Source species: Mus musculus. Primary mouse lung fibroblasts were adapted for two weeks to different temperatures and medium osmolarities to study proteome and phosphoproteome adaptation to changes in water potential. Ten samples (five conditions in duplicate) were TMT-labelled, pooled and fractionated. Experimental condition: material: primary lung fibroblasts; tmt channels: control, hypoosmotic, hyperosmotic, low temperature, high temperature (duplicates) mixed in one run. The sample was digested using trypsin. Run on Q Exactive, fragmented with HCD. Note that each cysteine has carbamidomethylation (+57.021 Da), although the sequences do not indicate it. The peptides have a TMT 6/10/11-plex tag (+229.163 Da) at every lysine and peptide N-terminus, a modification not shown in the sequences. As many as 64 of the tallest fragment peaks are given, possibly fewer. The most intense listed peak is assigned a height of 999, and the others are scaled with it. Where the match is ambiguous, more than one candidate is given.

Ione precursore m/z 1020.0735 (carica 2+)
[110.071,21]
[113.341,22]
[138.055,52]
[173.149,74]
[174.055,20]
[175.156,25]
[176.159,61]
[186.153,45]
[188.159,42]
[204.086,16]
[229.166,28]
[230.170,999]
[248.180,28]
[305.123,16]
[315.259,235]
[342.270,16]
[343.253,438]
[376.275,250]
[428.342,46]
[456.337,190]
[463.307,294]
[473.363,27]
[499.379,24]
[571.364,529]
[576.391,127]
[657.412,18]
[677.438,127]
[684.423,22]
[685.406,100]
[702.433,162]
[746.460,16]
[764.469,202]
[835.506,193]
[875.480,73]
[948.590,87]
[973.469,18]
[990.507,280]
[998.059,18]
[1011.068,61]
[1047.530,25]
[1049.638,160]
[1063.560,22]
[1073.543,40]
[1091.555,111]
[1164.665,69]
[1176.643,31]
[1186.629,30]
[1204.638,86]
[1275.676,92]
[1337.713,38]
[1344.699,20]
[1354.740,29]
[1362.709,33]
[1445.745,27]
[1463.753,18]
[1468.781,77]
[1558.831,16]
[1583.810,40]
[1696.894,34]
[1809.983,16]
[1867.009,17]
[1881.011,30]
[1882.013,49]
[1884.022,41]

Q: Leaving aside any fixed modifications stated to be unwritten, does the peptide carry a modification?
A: Yes, the peptide is modified: oxidation to kynurenine on W5.

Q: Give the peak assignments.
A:
* 376.28 = y1
* 463.31 = y2
* 576.39 = y3
* 677.44 = y4
* 764.47 = y5
* 835.51 = y6
* 948.59 = y7
* 1049.64 = y8
* 1164.67 = y9
* 1354.74 = y10
* 1468.78 = y11
* 1583.81 = y12
* 1696.89 = y13
* 343.25 = b1
* 456.34 = b2
* 571.36 = b3
* 685.41 = b4
* 875.48 = b5
* 990.51 = b6
* 1091.56 = b7
* 1204.64 = b8
* 1275.68 = b9
* 1362.71 = b10
* 1463.75 = b11
* 746.46 = y5-H2O
* 1337.71 = y10-NH3
* 1073.54 = b7-H2O
* 1186.63 = b8-H2O
* 1344.70 = b10-H2O
* 1445.75 = b11-H2O
* 1558.83 = b12-H2O
* 315.26 = a1
* 428.34 = a2
* 657.41 = a4
* 1063.56 = a7
* 1176.64 = a8
* 1011.07 = prec-H2O^2+
* 305.12 = internal-NW[+3.9949]
* 230.17 = intact tag

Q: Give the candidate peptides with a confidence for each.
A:
  LLDNW[+3.9949]DTLASTLSK (0.90)

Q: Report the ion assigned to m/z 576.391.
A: The peak at m/z 576.391 belongs to y3, i.e. the last 3 residues (LSK), charge 1+.

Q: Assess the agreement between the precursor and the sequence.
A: m/z (calc) = 1020.0749; error = -1.4 ppm.

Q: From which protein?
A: Apolipoprotein A-I (APOA1, P15497, Bos taurus), residues 69 to 82.

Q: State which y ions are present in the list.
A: y1, y2, y3, y4, y5, y6, y7, y8, y9, y10, y11, y12 and y13.